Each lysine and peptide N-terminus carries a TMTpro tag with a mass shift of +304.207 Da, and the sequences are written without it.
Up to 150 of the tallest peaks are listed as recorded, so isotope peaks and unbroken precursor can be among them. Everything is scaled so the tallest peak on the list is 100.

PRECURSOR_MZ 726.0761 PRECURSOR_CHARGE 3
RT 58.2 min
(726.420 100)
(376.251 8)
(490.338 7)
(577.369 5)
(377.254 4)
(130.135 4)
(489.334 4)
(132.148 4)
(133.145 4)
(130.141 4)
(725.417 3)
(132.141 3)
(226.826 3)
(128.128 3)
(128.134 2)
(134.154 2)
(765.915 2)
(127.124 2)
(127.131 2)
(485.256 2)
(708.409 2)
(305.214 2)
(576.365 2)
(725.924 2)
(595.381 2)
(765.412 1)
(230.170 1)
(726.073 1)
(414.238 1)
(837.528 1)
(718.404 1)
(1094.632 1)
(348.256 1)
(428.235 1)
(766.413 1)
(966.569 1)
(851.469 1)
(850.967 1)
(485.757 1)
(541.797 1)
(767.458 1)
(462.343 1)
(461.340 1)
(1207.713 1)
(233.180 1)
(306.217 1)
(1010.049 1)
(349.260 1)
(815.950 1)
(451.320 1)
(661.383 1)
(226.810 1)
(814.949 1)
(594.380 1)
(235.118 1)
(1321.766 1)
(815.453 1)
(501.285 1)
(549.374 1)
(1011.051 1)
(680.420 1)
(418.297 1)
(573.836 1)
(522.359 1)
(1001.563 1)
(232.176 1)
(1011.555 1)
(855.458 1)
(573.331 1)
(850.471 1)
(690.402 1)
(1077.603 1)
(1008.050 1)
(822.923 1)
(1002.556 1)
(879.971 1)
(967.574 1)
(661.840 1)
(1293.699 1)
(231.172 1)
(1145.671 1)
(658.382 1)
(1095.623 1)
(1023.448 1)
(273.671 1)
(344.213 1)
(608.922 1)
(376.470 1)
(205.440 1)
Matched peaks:
130.135,reporter ion
132.148,reporter ion
133.145,reporter ion
130.141,reporter ion
132.141,reporter ion
128.128,reporter ion
128.134,reporter ion
134.154,reporter ion
127.124,reporter ion
127.131,reporter ion
485.256,b7^2
305.214,intact tag
726.073,precursor^3
837.528,y7
718.404,b5
1094.632,y9
428.235,b6^2
966.569,y8
485.757,b7^2 M+1
541.797,b8^2
1207.713,y10
306.217,intact tag M+1
661.383,b4
1321.766,y11
418.297,b1
1001.563,b16^2
855.458,b6
1077.603,y9-17
822.923,b13-18^2
879.971,y16^2
967.574,y8 M+1
661.840,b10-17^2
Best hit: IGGEGHNLQEHSVILIR (0.99)
Modifications: only the fixed ones; Chemical formula: C89[13C]7H159N27[15N]2O28; Theoretical neutral mass: 2175.2085 Da; Matched intensity: 22%; Bond coverage: 9 of 16; Neutral mass: 2175.206 Da

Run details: Digestion: trypsin. Spectrometer: Orbitrap Fusion Lumos.